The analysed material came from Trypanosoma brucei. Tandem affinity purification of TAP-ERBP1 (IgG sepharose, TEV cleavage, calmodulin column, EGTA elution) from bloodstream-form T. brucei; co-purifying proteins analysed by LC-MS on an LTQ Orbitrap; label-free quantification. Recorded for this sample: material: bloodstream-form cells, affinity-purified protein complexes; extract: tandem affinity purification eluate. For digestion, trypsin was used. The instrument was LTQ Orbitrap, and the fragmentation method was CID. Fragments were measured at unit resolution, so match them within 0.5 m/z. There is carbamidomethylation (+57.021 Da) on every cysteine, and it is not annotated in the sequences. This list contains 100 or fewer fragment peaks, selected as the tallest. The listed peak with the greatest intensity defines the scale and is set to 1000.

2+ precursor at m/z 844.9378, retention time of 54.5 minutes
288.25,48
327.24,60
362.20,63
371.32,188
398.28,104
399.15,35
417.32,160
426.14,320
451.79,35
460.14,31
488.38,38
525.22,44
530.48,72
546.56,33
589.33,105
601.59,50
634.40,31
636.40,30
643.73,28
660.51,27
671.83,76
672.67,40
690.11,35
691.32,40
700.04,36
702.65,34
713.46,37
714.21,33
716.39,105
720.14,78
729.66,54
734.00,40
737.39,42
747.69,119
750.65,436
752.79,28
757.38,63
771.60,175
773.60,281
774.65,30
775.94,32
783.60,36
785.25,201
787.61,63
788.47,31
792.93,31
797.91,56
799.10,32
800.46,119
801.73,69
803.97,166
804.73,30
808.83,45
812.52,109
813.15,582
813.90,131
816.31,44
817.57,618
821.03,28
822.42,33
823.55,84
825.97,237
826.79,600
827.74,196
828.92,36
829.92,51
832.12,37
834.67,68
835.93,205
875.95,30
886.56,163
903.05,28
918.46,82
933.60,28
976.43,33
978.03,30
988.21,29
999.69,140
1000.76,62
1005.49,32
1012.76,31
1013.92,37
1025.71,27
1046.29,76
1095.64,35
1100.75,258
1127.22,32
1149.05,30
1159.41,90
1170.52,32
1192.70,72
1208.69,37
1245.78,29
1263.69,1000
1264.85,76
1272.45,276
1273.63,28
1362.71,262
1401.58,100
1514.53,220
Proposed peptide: (+42.01)-M(+15.99)HVYTIDQILELR
Chance of being right: 99%
Lower-ranked matches: nothing close
Modified residues: acetylation on the N-terminus and oxidation on M1; Chemical formula: C75H121N19O23S; Calculated monoisotopic mass: 1687.8603 Da; Taxon: Trypanosoma brucei
Annotation: 288.25: y2; 327.24: b2; 398.28: a3; 417.32: y3; 426.14: b3; 530.48: y4; 589.33: b4; 750.65: y12(2+); 771.60: y6; 785.25: b6-H2O; 835.93: precursor-H2O(2+); 886.56: y7; 918.46: b7; 999.69: y8; 1000.76: y8 isotope; 1100.75: y9; 1159.41: b9; 1245.78: y10-H2O; 1263.69: y10; 1264.85: y10 isotope; 1272.45: b10; 1273.63: b10 isotope; 1362.71: y11; 1401.58: b11